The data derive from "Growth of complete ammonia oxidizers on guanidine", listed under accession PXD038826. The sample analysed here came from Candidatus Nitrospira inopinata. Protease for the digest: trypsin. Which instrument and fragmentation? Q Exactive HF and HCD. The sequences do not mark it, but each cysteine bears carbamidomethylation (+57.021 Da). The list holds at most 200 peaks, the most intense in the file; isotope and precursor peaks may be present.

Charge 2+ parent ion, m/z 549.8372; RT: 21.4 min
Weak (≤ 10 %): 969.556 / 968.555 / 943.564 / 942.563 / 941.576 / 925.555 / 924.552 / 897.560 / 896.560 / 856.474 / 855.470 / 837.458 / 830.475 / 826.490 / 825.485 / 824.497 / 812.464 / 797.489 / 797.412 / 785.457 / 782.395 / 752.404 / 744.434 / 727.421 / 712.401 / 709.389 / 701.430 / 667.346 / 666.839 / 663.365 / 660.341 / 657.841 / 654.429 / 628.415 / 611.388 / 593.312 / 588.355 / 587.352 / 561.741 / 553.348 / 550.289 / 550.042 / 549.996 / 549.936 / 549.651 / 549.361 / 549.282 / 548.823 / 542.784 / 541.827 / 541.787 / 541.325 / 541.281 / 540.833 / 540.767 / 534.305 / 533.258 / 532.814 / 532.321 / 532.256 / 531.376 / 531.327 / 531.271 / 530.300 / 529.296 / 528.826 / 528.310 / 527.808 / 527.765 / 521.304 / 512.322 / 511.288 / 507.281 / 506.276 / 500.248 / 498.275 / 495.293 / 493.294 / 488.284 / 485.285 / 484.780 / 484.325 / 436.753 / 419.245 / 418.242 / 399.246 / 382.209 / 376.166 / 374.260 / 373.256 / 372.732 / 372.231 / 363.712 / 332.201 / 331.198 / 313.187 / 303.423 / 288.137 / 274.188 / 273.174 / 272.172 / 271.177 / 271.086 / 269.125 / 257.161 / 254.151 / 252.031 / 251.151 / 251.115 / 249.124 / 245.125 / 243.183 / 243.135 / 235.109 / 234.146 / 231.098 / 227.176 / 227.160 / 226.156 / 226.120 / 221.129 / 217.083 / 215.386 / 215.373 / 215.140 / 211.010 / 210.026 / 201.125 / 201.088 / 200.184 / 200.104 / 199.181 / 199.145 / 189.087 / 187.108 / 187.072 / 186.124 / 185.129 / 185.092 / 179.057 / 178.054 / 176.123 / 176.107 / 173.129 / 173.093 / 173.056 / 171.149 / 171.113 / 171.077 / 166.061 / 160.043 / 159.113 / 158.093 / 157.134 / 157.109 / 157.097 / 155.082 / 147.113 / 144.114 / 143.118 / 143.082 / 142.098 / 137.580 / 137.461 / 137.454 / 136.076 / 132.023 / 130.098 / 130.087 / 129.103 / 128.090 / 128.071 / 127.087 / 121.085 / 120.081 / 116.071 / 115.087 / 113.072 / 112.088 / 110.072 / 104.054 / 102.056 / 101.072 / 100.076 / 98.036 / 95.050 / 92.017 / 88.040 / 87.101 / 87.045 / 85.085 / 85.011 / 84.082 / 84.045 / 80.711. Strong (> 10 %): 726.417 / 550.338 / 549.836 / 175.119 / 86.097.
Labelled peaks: 84.05 (imm(E-H2O)), 86.10 (imm(L/I)), 87.10 (imm(L/I) iso1), 88.04 (imm(D)), 102.06 (imm(E)), 112.09 (imm(R-NH3)), 157.11 (y1-H2O), 158.09 (y1-NH3), 171.15 (VV-CO internal), 175.12 (y1), 176.12 (y1 iso1), 199.15 (VV internal), 199.18 (a2), 200.18 (a2 iso1), 215.14 (LE-CO internal), 227.18 (b2), 243.14 (LE internal), 257.16 (y2-NH3), 274.19 (y2), 363.71 (b6^2+), 372.23 (y6^2+), 372.73 (y6^2+ iso1), 373.26 (y3), 374.26 (y3 iso1), 436.75 (y7^2+), 484.33 (a4), 484.78 (y8-NH3^2+), 485.29 (y8-NH3^2+ iso1), 488.28 (y4), 493.29 (y8^2+), 495.29 (b4-NH3), 500.25 (ERVD internal), 512.32 (b4), 540.83 (parent-H2O^2+), 541.33 (parent-NH3^2+), 541.83 (parent-NH3^2+ iso1), 549.84 (parent^2+), 587.35 (y5), 588.36 (y5 iso1), 611.39 (b5), 709.39 (b6-NH3), 726.42 (b6), 727.42 (b6 iso1), 797.49 (a7), 825.49 (b7), 826.49 (b7 iso1), 855.47 (y7-NH3), 856.47 (y7-NH3 iso1), 896.56 (a8), 897.56 (a8 iso1), 924.55 (b8), 925.56 (b8 iso1), 968.56 (y8-NH3), 969.56 (y8-NH3 iso1)
Candidates, best first:
1) ILERVDVVR, probability 99%
Modifications: none | Mass error: +3.8 ppm | Matched intensity: 63% | Backbone bonds with an ion: 8 of 8 | Source protein: Uncharacterized protein (NITINOP_0053, A0A0S4KRL7) | Organism: Candidatus Nitrospira | Neutral mass: 1097.660 Da